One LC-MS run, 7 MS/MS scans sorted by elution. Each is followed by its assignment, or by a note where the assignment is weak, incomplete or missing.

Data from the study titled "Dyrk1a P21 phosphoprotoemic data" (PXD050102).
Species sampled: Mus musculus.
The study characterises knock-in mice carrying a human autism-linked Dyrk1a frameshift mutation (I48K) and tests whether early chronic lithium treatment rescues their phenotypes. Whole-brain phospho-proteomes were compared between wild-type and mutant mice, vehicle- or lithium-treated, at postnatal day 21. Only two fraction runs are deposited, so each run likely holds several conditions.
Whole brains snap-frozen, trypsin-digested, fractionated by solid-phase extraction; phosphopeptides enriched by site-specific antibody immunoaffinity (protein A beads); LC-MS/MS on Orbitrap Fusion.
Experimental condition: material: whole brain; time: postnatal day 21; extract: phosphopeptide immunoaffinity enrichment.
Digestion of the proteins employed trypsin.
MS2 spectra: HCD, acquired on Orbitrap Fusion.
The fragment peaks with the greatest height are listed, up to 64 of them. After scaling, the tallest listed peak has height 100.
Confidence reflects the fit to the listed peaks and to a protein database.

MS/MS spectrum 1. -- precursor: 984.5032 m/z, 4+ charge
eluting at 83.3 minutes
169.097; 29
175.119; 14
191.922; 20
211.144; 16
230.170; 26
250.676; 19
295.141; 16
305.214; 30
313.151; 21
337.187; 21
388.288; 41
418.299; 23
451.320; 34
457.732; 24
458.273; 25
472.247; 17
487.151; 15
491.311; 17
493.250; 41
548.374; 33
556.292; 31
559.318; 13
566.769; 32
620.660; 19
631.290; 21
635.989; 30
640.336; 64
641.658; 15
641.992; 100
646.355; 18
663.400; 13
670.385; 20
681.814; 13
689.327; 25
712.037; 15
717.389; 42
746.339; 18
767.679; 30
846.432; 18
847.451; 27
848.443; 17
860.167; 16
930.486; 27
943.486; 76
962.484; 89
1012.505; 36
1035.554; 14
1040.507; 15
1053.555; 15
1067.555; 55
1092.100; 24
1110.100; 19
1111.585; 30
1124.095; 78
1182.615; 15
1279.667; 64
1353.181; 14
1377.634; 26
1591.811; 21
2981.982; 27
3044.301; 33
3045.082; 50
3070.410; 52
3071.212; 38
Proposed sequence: [TMTpro]-LHDDEAM[Oxidation]ETEK[TMTpro]PLLPSQPAVS[Phospho]PQASTPVSR, probability 80%; [TMTpro]-LHDDEAM[Oxidation]ETEK[TMTpro]PLLPS[Phospho]QPAVSPQASTPVSR, probability 15%
Same sequence; the site is what is uncertain.
Ions assigned, taking the likeliest candidate:
175.119,y1
458.273,y4
559.318,y5
646.355,y6
717.389,y7
418.299,b1
670.385,b3
457.732,b5²⁺
493.250,b6²⁺
566.769,b7²⁺
631.290,b8²⁺
681.814,b9²⁺
746.339,b10²⁺
962.484,b11²⁺
641.992,b11³⁺
1067.555,b13²⁺
712.037,b13³⁺
1124.095,b14²⁺
295.141,int(PSQ-H2O)
313.151,int(PSQ)
663.400,int(TEK[TMTpro])
305.214,tag ion

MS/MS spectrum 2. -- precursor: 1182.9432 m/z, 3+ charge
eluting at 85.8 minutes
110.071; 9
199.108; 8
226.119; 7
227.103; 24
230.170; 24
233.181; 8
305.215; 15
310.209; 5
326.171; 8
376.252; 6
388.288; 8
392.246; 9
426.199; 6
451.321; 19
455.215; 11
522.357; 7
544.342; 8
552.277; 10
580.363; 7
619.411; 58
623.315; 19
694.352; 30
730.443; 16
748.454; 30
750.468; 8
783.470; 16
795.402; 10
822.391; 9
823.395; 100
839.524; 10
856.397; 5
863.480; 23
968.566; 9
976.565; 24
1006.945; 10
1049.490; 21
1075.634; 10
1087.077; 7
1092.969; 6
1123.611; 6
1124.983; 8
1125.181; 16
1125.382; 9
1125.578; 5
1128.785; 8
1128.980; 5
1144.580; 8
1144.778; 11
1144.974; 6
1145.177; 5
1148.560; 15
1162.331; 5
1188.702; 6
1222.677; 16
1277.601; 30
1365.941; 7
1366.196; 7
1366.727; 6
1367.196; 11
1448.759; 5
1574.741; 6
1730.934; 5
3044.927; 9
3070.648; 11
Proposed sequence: [TMTpro]-APAPAAPAAAEPQAEAPAAAASSEQS[Phospho]VAVK[TMTpro]E, probability 55%; [TMTpro]-APAPAAPAAAEPQAEAPAAAAS[Phospho]SEQSVAVK[TMTpro]E, probability 15%; [TMTpro]-APAPAAPAAAEPQAEAPAAAASS[Phospho]EQSVAVK[TMTpro]E, probability 15%
Same sequence; the site is what is uncertain.
Ions assigned, taking the likeliest candidate:
580.363,y2
750.468,y4
376.252,b1
544.342,b3
783.470,b6
1222.677,b11
822.391,y13-NH3²⁺
1730.934,y15-H3PO4
305.215,tag ion

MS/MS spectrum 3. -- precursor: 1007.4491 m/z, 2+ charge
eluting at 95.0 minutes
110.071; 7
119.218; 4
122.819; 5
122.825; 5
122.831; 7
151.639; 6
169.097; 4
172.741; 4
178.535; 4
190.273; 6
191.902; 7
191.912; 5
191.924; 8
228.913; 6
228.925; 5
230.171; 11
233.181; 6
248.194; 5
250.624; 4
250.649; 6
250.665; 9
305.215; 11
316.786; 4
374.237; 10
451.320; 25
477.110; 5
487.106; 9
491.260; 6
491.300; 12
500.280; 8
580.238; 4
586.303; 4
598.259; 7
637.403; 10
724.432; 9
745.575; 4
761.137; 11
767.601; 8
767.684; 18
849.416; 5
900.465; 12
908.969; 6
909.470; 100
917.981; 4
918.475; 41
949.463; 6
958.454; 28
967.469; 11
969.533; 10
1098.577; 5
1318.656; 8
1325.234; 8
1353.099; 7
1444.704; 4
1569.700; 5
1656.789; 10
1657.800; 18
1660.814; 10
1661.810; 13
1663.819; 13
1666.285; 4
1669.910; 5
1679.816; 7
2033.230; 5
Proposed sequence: [TMTpro]-S[Phospho]GS[Phospho]GYEGSTSWK[TMTpro], probability 99%
Chemical formula: C69[13C]14H128N16[15N]4O33P2 | Precursor mass error: +2.9 ppm | Intensity explained: 19%
Ions assigned:
451.320,y1
637.403,y2
724.432,y3
969.533,y6
1098.577,y7
1318.656,y9
1444.704,y11-H3PO4
598.259,b3-H3PO4
958.454,precursor-H3PO4²⁺
305.215,tag ion

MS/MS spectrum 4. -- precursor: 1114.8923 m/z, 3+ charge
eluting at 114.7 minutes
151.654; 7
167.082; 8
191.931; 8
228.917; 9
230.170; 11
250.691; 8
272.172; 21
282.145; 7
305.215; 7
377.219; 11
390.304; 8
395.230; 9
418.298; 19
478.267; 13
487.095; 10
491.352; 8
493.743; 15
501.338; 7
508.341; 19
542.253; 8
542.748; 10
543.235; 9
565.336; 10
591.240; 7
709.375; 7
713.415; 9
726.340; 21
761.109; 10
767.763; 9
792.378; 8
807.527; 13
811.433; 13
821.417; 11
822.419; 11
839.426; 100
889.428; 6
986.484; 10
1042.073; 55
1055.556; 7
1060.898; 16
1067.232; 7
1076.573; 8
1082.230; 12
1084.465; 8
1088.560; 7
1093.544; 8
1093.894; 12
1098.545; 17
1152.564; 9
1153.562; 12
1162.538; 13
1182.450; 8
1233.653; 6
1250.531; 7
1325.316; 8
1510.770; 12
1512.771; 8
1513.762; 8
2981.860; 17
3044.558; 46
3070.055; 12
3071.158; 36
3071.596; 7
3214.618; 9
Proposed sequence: [TMTpro]-IM[Oxidation]PDSNDS[Phospho]PPAEREPGEVVDSLVGK[TMTpro], probability 85%; [TMTpro]-IM[Oxidation]PDS[Phospho]NDSPPAEREPGEVVDSLVGK[TMTpro], probability 5%
Same sequence; the site is what is uncertain.
Chemical formula: C127[13C]14H231N32[15N]4O52PS | Precursor mass error: +6.1 ppm | Intensity explained: 21%
Ions assigned, taking the likeliest candidate:
508.341,y2
807.527,y5
1042.073,y17²⁺
418.298,b1
565.336,b2
1076.573,y18-H3PO4²⁺
501.338,b2-CH4SO
713.415,b4-CH4SO
1162.538,b8-H3PO4
390.304,a1
1082.230,precursor-H3PO4³⁺
305.215,tag ion

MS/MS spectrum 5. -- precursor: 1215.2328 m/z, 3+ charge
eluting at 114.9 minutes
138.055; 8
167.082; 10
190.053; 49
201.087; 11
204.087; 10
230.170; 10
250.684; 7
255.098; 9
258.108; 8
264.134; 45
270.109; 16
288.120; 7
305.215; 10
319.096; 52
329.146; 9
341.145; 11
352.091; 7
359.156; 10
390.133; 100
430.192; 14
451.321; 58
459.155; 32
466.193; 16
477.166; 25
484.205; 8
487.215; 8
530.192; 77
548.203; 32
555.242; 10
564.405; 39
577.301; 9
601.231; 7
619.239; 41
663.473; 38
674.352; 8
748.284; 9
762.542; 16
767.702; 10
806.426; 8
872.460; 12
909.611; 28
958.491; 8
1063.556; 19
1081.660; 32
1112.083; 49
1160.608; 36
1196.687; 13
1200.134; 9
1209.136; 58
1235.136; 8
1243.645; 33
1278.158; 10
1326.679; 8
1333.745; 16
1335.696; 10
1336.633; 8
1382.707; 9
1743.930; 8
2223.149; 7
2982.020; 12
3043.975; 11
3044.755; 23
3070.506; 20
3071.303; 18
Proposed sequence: [Acetyl]-M[Oxidation]EASAAEQPSS[Phospho]PPPPLGDHC[Carbamidomethyl]IHDGDFVVLK[TMTpro], probability 98%
Chemical formula: C149[13C]7H241N38[15N]2O54PS2 | Precursor mass error: +1.9 ppm | Intensity explained: 78%
Ions assigned:
451.321,y1
564.405,y2
663.473,y3
762.542,y4
909.611,y5
1081.660,y7
1196.687,y8
1333.745,y9
1743.930,y12
872.460,y12²⁺
958.491,y14²⁺
1063.556,y16²⁺
2223.149,y17
1112.083,y17²⁺
1160.608,y18²⁺
1209.136,y19²⁺
190.053,b1
319.096,b2
390.133,b3
477.166,b4
548.203,b5
619.239,b6
748.284,b7
1200.134,y19-H2O²⁺
1243.645,y20-H3PO4²⁺
1335.696,y22-H3PO4²⁺
255.098,b2-CH4SO
459.155,b4-H2O
484.205,b5-CH4SO
530.192,b5-H2O
555.242,b6-CH4SO
601.231,b6-H2O
201.087,int(EA)
258.108,int(EQ)
270.109,int(EAS-H2O)
288.120,int(EAS)
329.146,int(AEQ)
352.091,int(PSS[Phospho])
359.156,int(EASA)
577.301,int(PPPLGD)
305.215,tag ion

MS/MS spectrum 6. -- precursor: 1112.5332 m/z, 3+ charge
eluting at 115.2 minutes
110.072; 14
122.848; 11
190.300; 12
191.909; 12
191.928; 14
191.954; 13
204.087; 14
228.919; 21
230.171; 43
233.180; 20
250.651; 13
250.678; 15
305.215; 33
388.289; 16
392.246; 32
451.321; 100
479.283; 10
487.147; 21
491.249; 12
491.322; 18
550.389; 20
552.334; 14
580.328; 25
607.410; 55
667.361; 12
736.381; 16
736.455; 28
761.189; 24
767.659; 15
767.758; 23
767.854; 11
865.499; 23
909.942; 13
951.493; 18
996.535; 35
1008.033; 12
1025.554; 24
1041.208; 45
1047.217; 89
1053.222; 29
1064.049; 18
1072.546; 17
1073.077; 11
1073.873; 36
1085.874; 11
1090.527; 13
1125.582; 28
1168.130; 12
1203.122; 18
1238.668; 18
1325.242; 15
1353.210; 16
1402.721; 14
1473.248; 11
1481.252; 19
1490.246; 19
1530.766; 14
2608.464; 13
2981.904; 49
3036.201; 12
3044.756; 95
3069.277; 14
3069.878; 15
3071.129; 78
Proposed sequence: [TMTpro]-SSTSS[Phospho]S[Phospho]LGDK[TMTpro]SEYLEMEEGVK[TMTpro], probability 90%; [TMTpro]-SSTS[Phospho]SS[Phospho]LGDK[TMTpro]SEYLEMEEGVK[TMTpro], probability 5%
Same sequence; the site is what is uncertain.
Chemical formula: C117[13C]21H228N26[15N]6O55P2S | Precursor mass error: +0.8 ppm | Intensity explained: 32%
Ions assigned, taking the likeliest candidate:
451.321,y1
550.389,y2
607.410,y3
736.455,y4
865.499,y5
996.535,y6
1125.582,y7
1238.668,y8
1530.766,y10
1025.554,y12²⁺
1168.130,y15²⁺
392.246,b1
479.283,b2
580.328,b3
667.361,b4
736.381,b5-H3PO4
552.334,a3
305.215,tag ion

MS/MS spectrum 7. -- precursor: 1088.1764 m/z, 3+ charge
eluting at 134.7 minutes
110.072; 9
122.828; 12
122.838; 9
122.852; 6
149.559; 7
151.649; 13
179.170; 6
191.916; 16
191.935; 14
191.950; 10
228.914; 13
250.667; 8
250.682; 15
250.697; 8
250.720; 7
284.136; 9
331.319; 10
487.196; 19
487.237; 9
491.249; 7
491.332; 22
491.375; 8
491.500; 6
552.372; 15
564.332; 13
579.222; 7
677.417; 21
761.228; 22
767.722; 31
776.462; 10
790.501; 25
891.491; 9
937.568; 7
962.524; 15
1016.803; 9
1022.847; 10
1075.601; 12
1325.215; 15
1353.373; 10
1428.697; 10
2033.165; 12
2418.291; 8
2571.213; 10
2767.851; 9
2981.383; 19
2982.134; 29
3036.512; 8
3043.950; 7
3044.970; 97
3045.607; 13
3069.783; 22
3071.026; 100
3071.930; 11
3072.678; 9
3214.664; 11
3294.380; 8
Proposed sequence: [TMTpro]-TSALLFS[Phospho]S[Phospho]DEEDQWNIADSHTK[TMTpro], probability 90%
Chemical formula: C123[13C]14H212N30[15N]4O53P2 | Precursor mass error: +9.4 ppm | Intensity explained: 16%
Ions assigned:
552.372,y2
776.462,y4
891.491,y5
962.524,y6
1075.601,y7
564.332,b3
677.417,b4
790.501,b5
937.568,b6
110.072,immonium H